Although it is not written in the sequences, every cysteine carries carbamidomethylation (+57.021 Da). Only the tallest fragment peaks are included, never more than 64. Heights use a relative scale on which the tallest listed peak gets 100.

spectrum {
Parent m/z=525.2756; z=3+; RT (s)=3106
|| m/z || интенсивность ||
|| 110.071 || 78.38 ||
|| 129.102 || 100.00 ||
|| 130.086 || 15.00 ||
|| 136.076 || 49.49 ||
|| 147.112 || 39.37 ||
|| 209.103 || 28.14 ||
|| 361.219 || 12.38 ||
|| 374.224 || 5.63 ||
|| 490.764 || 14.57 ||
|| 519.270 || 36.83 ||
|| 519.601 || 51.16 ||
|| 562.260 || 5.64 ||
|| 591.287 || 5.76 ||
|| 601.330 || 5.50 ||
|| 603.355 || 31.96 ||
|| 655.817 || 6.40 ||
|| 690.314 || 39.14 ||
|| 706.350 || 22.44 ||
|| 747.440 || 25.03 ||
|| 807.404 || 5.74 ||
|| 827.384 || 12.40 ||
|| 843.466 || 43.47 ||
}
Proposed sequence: RFEEQHPEKFVK (very likely)
Chemical formula: C72H108N20O20 | Calculated monoisotopic mass: 1572.8049 Da | Precursor mass error: +0.1 ppm | Bonds covered: 5 of 11 | Protein match: Beta-ketoacyl-acyl-carrier-protein synthase I (PP_4379, Q88ES4) | Residues: 250-261 | Measured neutral mass: 1572.805 Da
Peak labels:
* 147.11 = y1
* 747.44 = y6
* 374.22 = y6²⁺
* 562.26 = b4
* 690.31 = b5
* 827.38 = b6
* 591.29 = b9²⁺
* 129.10 = y1-H2O
* 130.09 = y1-NH3
* 655.82 = b10-H2O²⁺
* 519.27 = parent-H2O³⁺
* 519.60 = parent-NH3³⁺
* 601.33 = internal PEKFV
* 110.07 = imm(H)

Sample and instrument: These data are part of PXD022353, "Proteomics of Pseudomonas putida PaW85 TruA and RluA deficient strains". The sample analysed here came from Pseudomonas putida KT2440. Conditions of this sample: strain: PaW85 (KT2440 isogenic); material: whole cells; genotype: wild type; medium: M9 glucose + casamino acids; time: mid-log phase. The peptides come from proteins digested with trypsin. Mass spectrometer: LTQ Orbitrap XL.